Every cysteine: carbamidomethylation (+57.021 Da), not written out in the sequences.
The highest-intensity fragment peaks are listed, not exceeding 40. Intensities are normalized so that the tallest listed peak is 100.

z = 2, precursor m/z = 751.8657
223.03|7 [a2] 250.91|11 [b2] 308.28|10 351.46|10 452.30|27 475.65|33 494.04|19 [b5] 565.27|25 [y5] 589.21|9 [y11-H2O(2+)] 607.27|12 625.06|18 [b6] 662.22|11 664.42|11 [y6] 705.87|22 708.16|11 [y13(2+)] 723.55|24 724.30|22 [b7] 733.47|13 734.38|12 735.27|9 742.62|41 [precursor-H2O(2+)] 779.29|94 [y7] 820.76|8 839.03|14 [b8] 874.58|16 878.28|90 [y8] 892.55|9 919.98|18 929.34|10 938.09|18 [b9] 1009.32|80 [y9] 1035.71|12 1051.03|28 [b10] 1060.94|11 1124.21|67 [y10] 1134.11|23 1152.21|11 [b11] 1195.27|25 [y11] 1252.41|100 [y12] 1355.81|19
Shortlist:
* SYGADMVDVLTGFK [0.99]
Theoretical neutral mass: 1501.7123 Da
Precursor error: +3.0 ppm
Cleavages seen: 11 of 13
Source protein: Phosphoglucomutase (C8U37_106131, A0A2T5IMG8)
Organism: Trichococcus patagoniensis
Precursor neutral mass: 1501.717 Da
Order not fixed by the main ion series: G12-K14

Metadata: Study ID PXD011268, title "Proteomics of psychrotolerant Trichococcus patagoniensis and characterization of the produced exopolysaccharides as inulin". Organism(s): Trichococcus patagoniensis. Conditions of this sample: strain: DSM 18806T; material: cells; treatment: growth at 30 °C; extract: French press lysate, in-gel tryptic digest; fraction: gel slice b. The digesting enzyme was trypsin. Spectra from LTQ Orbitrap, fragmentation method CID. Fragment m/z values are accurate only to about 0.5.